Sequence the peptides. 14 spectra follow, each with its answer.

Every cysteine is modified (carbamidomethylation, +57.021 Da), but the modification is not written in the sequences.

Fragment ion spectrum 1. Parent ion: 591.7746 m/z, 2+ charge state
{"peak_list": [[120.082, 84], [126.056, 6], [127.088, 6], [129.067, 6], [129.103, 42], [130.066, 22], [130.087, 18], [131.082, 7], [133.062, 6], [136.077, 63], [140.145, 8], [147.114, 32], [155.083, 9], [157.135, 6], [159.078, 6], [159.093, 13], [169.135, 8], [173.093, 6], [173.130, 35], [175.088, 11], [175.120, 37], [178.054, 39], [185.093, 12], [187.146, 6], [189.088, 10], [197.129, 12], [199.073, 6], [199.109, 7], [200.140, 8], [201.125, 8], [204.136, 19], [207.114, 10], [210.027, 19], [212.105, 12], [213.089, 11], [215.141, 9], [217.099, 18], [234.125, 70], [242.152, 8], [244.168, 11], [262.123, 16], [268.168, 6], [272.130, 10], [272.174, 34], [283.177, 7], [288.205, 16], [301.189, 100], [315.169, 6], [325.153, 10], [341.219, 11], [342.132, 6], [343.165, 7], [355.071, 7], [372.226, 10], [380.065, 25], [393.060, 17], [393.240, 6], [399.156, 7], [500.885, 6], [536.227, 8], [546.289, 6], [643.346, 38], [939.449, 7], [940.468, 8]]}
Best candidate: NFYDPSSAPGK
Match probability: 99%
Annotation: 120.082 is imm(F) | 127.088 is int. PG-CO | 129.103 is y1-H2O | 130.087 is y1-NH3 | 131.082 is int. SA-CO | 136.077 is imm(Y) | 147.114 is y1 | 155.083 is int. PG | 159.078 is int. SA | 185.093 is int. PS | 204.136 is y2 | 213.089 is int. DP | 234.125 is a2 | 262.123 is b2 | 283.177 is y3-H2O | 301.189 is y3 | 343.165 is int. PSSA | 372.226 is y4 | 546.289 is y6 | 643.346 is y7

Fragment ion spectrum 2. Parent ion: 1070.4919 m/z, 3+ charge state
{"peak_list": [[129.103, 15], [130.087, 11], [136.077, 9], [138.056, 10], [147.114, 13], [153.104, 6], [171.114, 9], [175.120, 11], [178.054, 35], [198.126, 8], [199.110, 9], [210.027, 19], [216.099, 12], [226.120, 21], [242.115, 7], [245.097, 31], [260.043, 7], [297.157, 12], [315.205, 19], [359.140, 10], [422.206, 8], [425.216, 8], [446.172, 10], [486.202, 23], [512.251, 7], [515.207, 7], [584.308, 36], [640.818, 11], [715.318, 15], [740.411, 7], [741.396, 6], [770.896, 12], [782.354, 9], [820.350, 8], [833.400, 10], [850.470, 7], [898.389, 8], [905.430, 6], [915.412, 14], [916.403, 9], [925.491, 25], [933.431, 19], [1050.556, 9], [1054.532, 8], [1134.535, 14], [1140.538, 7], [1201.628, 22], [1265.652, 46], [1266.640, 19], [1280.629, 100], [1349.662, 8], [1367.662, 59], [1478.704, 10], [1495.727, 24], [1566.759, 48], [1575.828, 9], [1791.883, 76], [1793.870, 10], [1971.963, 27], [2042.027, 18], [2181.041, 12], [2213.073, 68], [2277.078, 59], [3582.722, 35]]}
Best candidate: TPM(+15.99)NSSWLPGSPM(+15.99)PQAQSPEEGQRPPAGDK
Match probability: 85%
Annotation: 129.103 is y1-H2O | 130.087 is y1-NH3 | 147.114 is y1 | 171.114 is a2 | 198.126 is int. PQ-CO | 199.110 is b2 | 216.099 is int. QS | 226.120 is int. PQ | 242.115 is int. PGS | 245.097 is int. PM(+15.99) | 297.157 is int. PQA | 359.140 is int. PM(+15.99)N | 425.216 is int. PQAQ | 446.172 is int. PM(+15.99)NS | 486.202 is int. PGSPM(+15.99) | 512.251 is int. PQAQS | 584.308 is y6 | 640.818 is y12^2+ | 740.411 is y7 | 850.470 is y8-H2O | 905.430 is a8 | 915.412 is b8-H2O | 916.403 is b8-NH3 | 925.491 is y9 | 933.431 is b8 | 1054.532 is y10 | 1280.629 is y12 | 1349.662 is y13-H2O | 1367.662 is y13 | 1478.704 is y14-NH3 | 1495.727 is y14 | 1566.759 is y15 | 1791.883 is y17 | 1971.963 is y19-CH4SO | 2213.073 is y22-CH4SO | 2277.078 is y22

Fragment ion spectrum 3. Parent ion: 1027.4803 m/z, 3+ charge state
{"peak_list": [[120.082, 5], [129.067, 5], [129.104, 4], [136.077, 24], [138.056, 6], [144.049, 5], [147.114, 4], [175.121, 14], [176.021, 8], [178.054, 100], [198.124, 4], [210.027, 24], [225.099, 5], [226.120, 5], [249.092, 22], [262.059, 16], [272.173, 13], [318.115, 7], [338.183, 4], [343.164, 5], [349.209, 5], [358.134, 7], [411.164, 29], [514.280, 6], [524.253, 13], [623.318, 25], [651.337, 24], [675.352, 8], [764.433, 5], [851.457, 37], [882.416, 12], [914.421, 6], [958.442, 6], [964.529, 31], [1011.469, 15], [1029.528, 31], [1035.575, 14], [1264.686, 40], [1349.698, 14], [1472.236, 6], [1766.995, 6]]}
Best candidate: ADSHLVCVQNDDGNYQTQAISIHNQPR
Match probability: 90%
Annotation: 136.077 is imm(Y) | 175.121 is y1 | 198.124 is int. QP-CO | 225.099 is int. SH | 226.120 is int. QP | 272.173 is y2 | 338.183 is int. SHL | 411.164 is b4 | 514.280 is y4 | 524.253 is b5 | 623.318 is b6 | 651.337 is y5 | 764.433 is y6 | 851.457 is y7 | 882.416 is b8 | 964.529 is y8 | 1035.575 is y9 | 1264.686 is y11

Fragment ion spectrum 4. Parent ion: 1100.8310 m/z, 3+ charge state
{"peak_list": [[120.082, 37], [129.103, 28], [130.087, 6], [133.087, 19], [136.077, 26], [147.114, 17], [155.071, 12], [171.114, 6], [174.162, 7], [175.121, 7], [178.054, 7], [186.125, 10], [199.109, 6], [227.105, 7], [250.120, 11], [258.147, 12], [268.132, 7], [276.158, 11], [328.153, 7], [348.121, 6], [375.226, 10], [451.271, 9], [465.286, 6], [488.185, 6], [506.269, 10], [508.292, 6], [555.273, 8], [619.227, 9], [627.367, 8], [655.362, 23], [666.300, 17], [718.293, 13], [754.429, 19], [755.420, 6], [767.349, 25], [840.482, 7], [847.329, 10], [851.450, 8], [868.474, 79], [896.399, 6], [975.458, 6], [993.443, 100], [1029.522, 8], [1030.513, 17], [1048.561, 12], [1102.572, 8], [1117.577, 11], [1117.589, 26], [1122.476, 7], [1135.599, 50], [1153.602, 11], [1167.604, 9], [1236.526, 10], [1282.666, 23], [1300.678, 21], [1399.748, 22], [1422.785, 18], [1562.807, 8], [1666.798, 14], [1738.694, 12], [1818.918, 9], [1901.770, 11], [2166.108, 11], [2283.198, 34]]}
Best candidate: LTVHGFVNPTSFVYGSNDENEPETCMVEK
Match probability: 99%
Annotation: 120.082 is imm(F) | 129.103 is y1-H2O | 130.087 is y1-NH3 | 136.077 is imm(Y) | 147.114 is y1 | 171.114 is int. PT-CO | 199.109 is int. PT | 227.105 is int. EP | 258.147 is y2-H2O | 276.158 is y2 | 328.153 is int. PET | 375.226 is y3 | 451.271 is b4 | 488.185 is int. PETC | 506.269 is y4 | 508.292 is b5 | 619.227 is int. PETCM | 627.367 is a6 | 655.362 is b6 | 666.300 is y5 | 718.293 is int. PETCMV | 754.429 is b7 | 767.349 is y6 | 840.482 is a8 | 851.450 is b8-NH3 | 868.474 is b8 | 896.399 is y7 | 993.443 is y8 | 1048.561 is b10-H2O | 1135.599 is b11-H2O | 1153.602 is b11 | 1236.526 is y10 | 1282.666 is b12-H2O | 1300.678 is b12 | 1399.748 is b13 | 1562.807 is b14 | 1738.694 is y15 | 1901.770 is y16

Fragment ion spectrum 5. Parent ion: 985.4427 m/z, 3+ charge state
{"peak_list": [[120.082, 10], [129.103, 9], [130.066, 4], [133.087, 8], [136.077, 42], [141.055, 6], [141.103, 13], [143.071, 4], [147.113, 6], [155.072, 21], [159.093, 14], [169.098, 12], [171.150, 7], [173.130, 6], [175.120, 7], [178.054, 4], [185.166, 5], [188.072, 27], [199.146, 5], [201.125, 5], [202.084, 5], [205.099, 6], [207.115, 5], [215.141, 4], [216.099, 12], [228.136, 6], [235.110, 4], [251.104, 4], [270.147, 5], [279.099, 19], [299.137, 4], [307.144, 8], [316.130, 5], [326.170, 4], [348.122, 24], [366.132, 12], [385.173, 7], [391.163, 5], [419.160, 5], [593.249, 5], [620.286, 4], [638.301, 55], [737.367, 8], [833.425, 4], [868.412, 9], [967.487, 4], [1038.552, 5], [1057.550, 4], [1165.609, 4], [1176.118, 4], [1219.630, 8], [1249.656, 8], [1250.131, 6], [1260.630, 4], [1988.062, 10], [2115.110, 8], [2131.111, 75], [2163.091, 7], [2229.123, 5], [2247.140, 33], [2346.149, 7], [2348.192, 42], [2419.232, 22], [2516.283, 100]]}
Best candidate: SQTEEITSTTDSVYTGGTEVMVPSFCK
Match probability: 90%
Annotation: 120.082 is imm(F) | 129.103 is y1-H2O | 136.077 is imm(Y) | 147.113 is y1 | 216.099 is b2 | 299.137 is b3-H2O | 307.144 is y2 | 620.286 is y5-H2O | 638.301 is y5 | 737.367 is y6 | 868.412 is y7 | 967.487 is y8

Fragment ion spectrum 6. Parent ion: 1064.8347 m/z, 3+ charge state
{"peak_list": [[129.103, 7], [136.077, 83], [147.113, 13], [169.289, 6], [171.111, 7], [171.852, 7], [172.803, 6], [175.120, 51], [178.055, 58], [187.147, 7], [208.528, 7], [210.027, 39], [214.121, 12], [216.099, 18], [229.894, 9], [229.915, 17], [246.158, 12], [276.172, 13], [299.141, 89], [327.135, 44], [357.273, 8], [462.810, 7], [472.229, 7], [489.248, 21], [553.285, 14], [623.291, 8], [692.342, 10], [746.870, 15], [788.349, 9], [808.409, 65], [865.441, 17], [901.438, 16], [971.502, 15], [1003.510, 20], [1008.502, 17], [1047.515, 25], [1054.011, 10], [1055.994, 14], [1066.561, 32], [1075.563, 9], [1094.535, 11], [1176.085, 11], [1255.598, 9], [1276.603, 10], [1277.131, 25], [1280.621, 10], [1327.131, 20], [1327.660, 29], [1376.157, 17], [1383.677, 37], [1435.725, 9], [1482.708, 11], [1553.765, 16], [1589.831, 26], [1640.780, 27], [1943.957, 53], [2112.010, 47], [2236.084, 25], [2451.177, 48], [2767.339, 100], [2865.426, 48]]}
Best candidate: YYVNTTTNETTWERPSSSPGIPASPGSHR
Match probability: 90%
Annotation: 136.077 is imm(Y) | 175.120 is y1 | 214.121 is int. VN | 216.099 is int. NT | 299.141 is a2 | 327.135 is b2 | 472.229 is int. WER | 553.285 is y5 | 623.291 is b5-H2O | 808.409 is y8 | 1003.510 is y19^2+ | 1054.011 is y20^2+ | 1075.563 is y11 | 1276.603 is y24^2+ | 1327.131 is y25^2+ | 1589.831 is y16 | 2236.084 is y21 | 2451.177 is y23 | 2767.339 is y26

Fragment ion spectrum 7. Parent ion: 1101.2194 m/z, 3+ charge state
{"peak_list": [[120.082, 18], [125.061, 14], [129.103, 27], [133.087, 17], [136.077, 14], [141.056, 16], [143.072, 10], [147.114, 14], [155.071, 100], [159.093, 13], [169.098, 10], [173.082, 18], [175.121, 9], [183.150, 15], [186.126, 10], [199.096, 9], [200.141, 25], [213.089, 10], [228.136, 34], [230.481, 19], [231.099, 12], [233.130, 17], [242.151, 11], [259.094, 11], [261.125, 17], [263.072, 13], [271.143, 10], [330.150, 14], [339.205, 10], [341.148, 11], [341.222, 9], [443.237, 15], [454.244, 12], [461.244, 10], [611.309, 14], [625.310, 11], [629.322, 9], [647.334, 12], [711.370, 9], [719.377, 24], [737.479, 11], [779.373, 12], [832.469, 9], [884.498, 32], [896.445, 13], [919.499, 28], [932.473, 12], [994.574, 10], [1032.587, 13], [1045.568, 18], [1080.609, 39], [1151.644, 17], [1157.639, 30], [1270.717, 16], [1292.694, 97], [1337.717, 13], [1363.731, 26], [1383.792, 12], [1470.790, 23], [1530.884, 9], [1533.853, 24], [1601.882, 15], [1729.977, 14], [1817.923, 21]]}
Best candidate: EEIKEPENINAALQETEAPYISIACDLIK
Match probability: 90%
Annotation: 129.103 is y1-H2O | 136.077 is imm(Y) | 147.114 is y1 | 231.099 is a2 | 259.094 is b2 | 341.148 is int. PEN | 461.244 is int. PYIS | 611.309 is b5-H2O | 625.310 is b11-H2O^2+ | 629.322 is b5 | 719.377 is y6 | 832.469 is y7 | 896.445 is b16-H2O^2+ | 919.499 is y8 | 1032.587 is y9 | 1292.694 is y11 | 1363.731 is y12

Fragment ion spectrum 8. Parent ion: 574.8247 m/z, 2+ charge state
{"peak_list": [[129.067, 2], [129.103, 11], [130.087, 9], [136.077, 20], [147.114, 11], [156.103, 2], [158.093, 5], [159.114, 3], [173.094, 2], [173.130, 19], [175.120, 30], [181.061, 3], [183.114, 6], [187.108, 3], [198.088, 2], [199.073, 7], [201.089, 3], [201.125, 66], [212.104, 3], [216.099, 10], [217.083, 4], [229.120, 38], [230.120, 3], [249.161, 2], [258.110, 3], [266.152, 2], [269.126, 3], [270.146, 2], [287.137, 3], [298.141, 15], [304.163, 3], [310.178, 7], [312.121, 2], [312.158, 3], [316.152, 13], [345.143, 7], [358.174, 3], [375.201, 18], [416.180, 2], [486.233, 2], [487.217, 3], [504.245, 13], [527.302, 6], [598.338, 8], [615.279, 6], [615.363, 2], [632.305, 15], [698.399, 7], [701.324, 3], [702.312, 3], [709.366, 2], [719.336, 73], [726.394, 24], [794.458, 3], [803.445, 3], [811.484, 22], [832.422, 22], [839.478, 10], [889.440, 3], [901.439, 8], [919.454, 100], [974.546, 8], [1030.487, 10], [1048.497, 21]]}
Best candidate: RLQEAQLYK
Match probability: 90%
Annotation: 129.103 is y1-H2O | 130.087 is y1-NH3 | 136.077 is imm(Y) | 147.114 is y1 | 310.178 is y2 | 527.302 is b4 | 598.338 is b5 | 698.399 is a6 | 709.366 is b6-NH3 | 726.394 is b6 | 811.484 is a7 | 839.478 is b7 | 974.546 is y8-H2O

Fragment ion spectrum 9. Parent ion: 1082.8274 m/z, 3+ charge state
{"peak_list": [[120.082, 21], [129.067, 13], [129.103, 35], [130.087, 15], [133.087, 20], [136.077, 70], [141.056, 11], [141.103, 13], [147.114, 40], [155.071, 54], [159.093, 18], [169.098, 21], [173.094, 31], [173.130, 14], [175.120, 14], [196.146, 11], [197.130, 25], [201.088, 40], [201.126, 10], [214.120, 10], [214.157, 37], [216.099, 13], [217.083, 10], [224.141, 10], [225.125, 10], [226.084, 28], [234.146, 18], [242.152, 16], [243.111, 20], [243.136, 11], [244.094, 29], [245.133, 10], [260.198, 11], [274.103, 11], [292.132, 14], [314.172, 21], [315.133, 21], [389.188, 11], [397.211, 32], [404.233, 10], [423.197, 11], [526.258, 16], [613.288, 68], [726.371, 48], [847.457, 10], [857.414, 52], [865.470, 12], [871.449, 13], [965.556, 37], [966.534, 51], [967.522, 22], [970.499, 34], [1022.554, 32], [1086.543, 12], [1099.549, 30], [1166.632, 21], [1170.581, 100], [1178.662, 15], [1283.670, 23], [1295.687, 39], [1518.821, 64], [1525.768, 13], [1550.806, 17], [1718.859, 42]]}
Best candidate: AENETGNM(+15.99)AIHM(+15.99)VYQNQIAELMLSEYSK
Match probability: 98%
Annotation: 129.103 is y1-H2O | 130.087 is y1-NH3 | 136.077 is imm(Y) | 147.114 is y1 | 173.094 is a2 | 173.130 is int. LS-CO | 201.088 is b2 | 201.126 is int. LS | 214.157 is int. QI-CO | 216.099 is int. EN-CO | 217.083 is int. SE | 225.125 is int. EL-H2O | 226.084 is int. EN-H2O | 234.146 is y2 | 242.152 is int. QI | 243.111 is int. QN | 243.136 is int. EL | 244.094 is int. EN | 245.133 is int. LM | 292.132 is int. YQ | 314.172 is int. IAE | 315.133 is b3 | 397.211 is y3 | 526.258 is y4 | 613.288 is y5 | 726.371 is y6 | 857.414 is y7 | 970.499 is y8 | 1099.549 is y9 | 1170.581 is y10 | 1283.670 is y11 | 1525.768 is y13

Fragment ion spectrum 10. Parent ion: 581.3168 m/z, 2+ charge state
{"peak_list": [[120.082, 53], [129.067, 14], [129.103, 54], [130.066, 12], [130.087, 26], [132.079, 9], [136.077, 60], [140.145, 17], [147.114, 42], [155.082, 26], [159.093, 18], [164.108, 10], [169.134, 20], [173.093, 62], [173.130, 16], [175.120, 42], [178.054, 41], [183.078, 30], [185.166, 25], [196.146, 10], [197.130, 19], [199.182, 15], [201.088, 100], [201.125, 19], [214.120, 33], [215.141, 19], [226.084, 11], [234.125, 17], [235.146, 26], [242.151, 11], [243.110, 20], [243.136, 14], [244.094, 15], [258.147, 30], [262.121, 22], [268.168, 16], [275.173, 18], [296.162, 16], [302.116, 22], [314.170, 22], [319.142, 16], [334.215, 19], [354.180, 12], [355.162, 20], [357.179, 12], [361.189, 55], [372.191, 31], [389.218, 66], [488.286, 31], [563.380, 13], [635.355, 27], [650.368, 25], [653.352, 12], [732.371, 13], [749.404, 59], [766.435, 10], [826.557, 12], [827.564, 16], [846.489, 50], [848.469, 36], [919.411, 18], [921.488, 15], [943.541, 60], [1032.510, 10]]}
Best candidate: EAIVNFVNQK
Match probability: 99%
Annotation: 120.082 is imm(F) | 129.103 is y1-H2O | 130.087 is y1-NH3 | 147.114 is y1 | 173.093 is a2 | 183.078 is b2-H2O | 201.088 is b2 | 258.147 is y2-NH3 | 275.173 is y2 | 296.162 is b3-H2O | 314.170 is b3 | 361.189 is int. VNF | 372.191 is y3-NH3 | 389.218 is y3 | 488.286 is y4 | 635.355 is y5 | 732.371 is y6-NH3 | 749.404 is y6 | 848.469 is y7

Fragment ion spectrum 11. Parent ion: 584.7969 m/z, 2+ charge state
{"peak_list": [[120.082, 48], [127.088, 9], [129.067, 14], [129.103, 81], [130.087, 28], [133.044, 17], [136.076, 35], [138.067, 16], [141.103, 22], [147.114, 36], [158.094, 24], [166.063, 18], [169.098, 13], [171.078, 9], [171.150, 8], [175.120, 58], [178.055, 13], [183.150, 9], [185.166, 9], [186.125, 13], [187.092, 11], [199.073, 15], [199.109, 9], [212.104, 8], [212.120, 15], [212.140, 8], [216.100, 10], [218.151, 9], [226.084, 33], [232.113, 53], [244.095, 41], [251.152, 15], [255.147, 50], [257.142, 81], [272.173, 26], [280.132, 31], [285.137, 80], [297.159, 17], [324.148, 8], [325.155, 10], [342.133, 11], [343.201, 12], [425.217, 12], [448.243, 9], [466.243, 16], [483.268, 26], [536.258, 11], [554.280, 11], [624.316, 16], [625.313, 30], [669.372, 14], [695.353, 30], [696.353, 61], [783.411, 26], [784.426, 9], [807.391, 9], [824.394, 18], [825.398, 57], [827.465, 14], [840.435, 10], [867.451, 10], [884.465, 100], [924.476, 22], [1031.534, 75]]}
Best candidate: HFTNSVPNPR
Match probability: 99%
Annotation: 120.082 is imm(F) | 158.094 is y1-NH3 | 175.120 is y1 | 255.147 is y2-NH3 | 257.142 is a2 | 272.173 is y2 | 285.137 is b2 | 466.243 is y4-NH3 | 483.268 is y4 | 669.372 is y6 | 783.411 is y7 | 884.465 is y8 | 1031.534 is y9

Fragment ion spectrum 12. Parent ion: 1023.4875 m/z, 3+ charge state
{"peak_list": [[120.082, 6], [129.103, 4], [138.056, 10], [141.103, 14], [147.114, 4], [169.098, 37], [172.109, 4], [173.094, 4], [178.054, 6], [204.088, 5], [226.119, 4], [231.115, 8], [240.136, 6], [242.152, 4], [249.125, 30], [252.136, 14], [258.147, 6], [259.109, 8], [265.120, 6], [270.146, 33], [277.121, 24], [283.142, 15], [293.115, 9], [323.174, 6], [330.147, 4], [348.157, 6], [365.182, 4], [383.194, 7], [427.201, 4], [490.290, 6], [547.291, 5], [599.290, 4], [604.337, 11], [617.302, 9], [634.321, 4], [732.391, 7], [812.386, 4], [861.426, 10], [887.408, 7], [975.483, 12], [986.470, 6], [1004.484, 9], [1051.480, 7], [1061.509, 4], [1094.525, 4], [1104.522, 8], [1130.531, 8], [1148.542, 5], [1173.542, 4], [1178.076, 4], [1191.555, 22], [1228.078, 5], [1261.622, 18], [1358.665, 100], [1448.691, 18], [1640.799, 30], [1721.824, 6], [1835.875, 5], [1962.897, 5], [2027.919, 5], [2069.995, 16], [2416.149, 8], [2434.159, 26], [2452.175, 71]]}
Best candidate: EFAPATPPSTPHNSSVGSLSENEQNTIEK
Match probability: 99%
Annotation: 120.082 is imm(F) | 129.103 is y1-H2O | 141.103 is int. AP-CO | 147.114 is y1 | 169.098 is int. AP | 173.094 is int. AT | 240.136 is int. APA | 249.125 is a2 | 252.136 is int. PAT-H2O | 258.147 is y2-H2O | 259.109 is b2-H2O | 270.146 is int. PAT | 277.121 is b2 | 330.147 is b3-H2O | 348.157 is b3 | 383.194 is int. TPPS | 427.201 is b4-H2O | 490.290 is y4 | 599.290 is b6-H2O | 604.337 is y5 | 617.302 is b6 | 732.391 is y6 | 861.426 is y7 | 975.483 is y8 | 1104.522 is y9 | 1173.542 is y10-H2O | 1178.076 is y22^2+ | 1191.555 is y10 | 1448.691 is y13 | 1721.824 is y16 | 1835.875 is y17 | 2069.995 is y19 | 2434.159 is y23-H2O | 2452.175 is y23

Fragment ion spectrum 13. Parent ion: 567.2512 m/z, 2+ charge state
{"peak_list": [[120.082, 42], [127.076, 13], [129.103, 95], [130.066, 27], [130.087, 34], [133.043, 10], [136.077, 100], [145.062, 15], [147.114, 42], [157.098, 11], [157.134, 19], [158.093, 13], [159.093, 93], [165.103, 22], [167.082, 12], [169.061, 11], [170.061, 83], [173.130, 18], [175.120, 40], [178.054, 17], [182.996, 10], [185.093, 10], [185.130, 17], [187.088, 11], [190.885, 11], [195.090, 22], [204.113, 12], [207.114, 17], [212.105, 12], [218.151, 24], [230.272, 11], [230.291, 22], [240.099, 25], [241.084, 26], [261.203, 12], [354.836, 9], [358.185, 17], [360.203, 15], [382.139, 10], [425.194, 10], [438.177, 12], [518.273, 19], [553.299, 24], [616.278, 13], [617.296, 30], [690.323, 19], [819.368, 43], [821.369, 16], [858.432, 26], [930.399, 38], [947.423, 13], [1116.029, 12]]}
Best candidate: WQENSEQGR
Match probability: 99%
Annotation: 158.093 is y1-NH3 | 159.093 is imm(W) | 175.120 is y1 | 360.203 is y3 | 690.323 is y6 | 819.368 is y7 | 930.399 is y8-NH3 | 947.423 is y8

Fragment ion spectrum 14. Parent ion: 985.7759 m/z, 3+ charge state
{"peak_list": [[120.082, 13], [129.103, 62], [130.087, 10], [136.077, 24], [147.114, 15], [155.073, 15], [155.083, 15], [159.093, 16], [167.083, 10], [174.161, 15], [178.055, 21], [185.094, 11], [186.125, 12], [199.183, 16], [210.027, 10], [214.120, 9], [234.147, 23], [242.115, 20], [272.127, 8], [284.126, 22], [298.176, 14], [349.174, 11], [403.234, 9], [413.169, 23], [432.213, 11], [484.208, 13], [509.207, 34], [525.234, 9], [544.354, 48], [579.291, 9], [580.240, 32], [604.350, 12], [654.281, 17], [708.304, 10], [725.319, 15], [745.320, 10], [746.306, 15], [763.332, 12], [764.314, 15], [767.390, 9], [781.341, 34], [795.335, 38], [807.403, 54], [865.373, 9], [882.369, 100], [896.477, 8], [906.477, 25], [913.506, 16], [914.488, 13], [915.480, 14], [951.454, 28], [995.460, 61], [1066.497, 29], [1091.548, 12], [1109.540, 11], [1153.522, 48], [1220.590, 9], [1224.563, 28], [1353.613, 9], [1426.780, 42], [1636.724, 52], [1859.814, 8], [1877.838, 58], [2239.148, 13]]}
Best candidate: TSTYDNVPSLPGSPGEEASALSSQACDSK
Match probability: 99%
Annotation: 129.103 is y1-H2O | 130.087 is y1-NH3 | 136.077 is imm(Y) | 147.114 is y1 | 155.083 is int. PG | 167.083 is int. PS-H2O | 185.094 is int. PS | 186.125 is int. NV-CO | 214.120 is int. NV | 234.147 is y2 | 242.115 is int. PGS | 272.127 is b3-H2O | 284.126 is int. PGE | 298.176 is int. PSL | 349.174 is y3 | 413.169 is int. PGEE | 484.208 is int. PGEEA | 509.207 is y4 | 525.234 is y10-NH3^2+ | 580.240 is y5 | 708.304 is y6 | 763.332 is b7-H2O | 764.314 is b7-NH3 | 781.341 is b7 | 795.335 is y7 | 882.369 is y8 | 995.460 is y9 | 1066.497 is y10 | 1153.522 is y11 | 1224.563 is y12 | 1353.613 is y13 | 1636.724 is y16 | 1859.814 is y19-H2O | 1877.838 is y19

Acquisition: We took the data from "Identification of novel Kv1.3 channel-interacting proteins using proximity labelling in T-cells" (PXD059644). Sample from Homo sapiens. Proximity-labelling proteomics to find proteins interacting with the Kv1.3 potassium channel in Jurkat T cells. TurboID was fused to the N or C terminus of Kv1.3, or to a C-terminal fusion lacking the PDZ-binding motif, and stably expressed. Biotinylated proteins (streptavidin pull-down) and whole-cell proteomes were compared with untransduced control cells (n=3 per group). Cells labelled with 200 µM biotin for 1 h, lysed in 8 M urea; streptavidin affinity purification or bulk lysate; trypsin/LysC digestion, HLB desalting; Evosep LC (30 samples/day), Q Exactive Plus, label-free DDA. Protein digestion was performed with trypsin. Note that fragments of known charge are reported as if singly charged.